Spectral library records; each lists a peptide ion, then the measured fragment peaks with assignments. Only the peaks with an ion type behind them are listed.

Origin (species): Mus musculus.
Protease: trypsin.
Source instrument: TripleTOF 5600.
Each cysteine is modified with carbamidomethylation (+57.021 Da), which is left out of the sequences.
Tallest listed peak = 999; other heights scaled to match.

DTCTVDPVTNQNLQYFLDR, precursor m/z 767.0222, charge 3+
- [377.115, 235] <b3>
- [403.229, 412] <y3>
- [460.153, 302] <b4-H2O>
- [478.159, 268] <b4>
- [550.288, 650] <y4>
- [559.205, 302] <b5-H2O>
- [577.232, 272] <b5>
- [692.244, 617] <b6>
- [713.352, 999] <y5>
- [841.407, 648] <y6>
- [888.370, 482] <b8>
- [954.498, 510] <y7>
- [1068.537, 376] <y8>
- [1092.512, 277] <y18++>
- [1310.660, 262] <y10>
- [1411.695, 479] <y11>
Estimated confidence: 99%

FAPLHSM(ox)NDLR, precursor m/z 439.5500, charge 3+
- [110.069, 379] <Imm-H>
- [120.081, 933] <Imm-F>
- [175.120, 144] <y1>
- [191.119, 376] <a2>
- [219.116, 191] <b2>
- [259.142, 172] <y4++>
- [288.201, 999] <y2>
- [338.184, 144] <int LHS>
- [403.233, 151] <y3>
- [687.347, 295] <y6-CH4SO>
- [751.350, 115] <y6>
- [824.406, 266] <y7-CH4SO>
Estimated confidence: 99%